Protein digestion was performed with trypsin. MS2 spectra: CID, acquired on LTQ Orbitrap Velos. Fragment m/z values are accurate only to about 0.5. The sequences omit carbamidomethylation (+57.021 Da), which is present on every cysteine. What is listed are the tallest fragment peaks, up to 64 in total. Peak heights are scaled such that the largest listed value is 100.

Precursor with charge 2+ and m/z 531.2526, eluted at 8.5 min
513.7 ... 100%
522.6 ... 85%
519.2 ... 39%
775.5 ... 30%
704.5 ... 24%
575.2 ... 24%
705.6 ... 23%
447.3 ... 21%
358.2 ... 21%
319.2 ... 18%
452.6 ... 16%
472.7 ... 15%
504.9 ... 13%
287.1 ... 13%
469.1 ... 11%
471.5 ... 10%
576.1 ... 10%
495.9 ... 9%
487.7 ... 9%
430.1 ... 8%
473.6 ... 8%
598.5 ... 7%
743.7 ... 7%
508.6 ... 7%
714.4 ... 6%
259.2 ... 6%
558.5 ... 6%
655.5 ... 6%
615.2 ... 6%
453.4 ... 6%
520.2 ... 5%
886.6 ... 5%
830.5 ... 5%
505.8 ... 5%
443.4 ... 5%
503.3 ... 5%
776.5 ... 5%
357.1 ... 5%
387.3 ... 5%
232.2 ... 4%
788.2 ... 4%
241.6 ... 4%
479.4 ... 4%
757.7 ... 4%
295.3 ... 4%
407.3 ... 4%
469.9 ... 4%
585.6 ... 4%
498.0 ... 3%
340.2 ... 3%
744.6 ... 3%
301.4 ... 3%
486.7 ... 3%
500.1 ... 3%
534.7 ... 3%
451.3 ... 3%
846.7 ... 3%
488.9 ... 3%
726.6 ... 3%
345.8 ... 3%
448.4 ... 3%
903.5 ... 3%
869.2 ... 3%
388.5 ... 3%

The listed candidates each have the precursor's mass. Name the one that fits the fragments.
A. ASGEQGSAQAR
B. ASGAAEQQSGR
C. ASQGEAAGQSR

Answer: B (ASGAAEQQSGR).

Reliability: very high, 99%
Ions assigned: y_2 (232.2) | y_3 (319.2) | y_4 (447.3) | y_5 (575.2) | y_6 (704.5) | y_7 (775.5) | y_9 (903.5) | y_9^2 (452.6) | y_10^2 (495.9) | b_4 (287.1) | b_5 (358.2) | b_7 (615.2) | b_9 (830.5) | b_5-18 (340.2) | a_4 (259.2) | p-18^2 (522.6) | y_4+i (448.4) | y_5+i (576.1) | y_7+i (776.5)